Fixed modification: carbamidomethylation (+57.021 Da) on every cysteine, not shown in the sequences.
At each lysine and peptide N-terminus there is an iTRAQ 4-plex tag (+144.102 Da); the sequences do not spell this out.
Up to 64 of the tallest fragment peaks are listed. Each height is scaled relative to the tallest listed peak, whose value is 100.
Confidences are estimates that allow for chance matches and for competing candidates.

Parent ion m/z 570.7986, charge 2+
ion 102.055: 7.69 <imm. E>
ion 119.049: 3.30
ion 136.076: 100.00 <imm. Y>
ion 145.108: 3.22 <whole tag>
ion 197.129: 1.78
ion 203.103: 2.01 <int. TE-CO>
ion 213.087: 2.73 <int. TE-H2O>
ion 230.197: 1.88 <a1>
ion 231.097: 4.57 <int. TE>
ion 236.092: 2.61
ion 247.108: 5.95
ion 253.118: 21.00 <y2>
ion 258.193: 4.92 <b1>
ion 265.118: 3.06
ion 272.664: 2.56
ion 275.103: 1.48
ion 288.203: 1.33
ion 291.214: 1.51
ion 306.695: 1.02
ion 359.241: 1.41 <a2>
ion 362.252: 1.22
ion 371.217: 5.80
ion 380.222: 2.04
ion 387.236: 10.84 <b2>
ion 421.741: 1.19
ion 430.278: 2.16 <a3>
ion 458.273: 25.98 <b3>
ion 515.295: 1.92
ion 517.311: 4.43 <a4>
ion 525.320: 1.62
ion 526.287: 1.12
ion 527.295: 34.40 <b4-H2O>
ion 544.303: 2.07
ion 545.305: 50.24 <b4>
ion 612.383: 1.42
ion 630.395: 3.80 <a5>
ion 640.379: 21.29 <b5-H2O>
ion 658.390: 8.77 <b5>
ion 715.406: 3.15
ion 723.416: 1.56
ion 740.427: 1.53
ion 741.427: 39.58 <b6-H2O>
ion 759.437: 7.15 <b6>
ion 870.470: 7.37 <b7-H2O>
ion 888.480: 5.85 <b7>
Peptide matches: {"LEASITEYA": 0.99}
Formula: C48[13C]3H81N10[15N]O18 | Mass error: -0.5 ppm | From protein: Thioredoxin (Txn, P10639) | Species: Mus musculus | Measured neutral mass: 1139.583 Da | Order taken from the database: Y8-A9

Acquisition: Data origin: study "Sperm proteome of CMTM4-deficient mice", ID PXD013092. The sample is from Mus musculus. Sample conditions: material: sperm; itraq mix: Cmtm4 knockout and wild type. Protein digestion was performed with trypsin. Spectra from Q Exactive.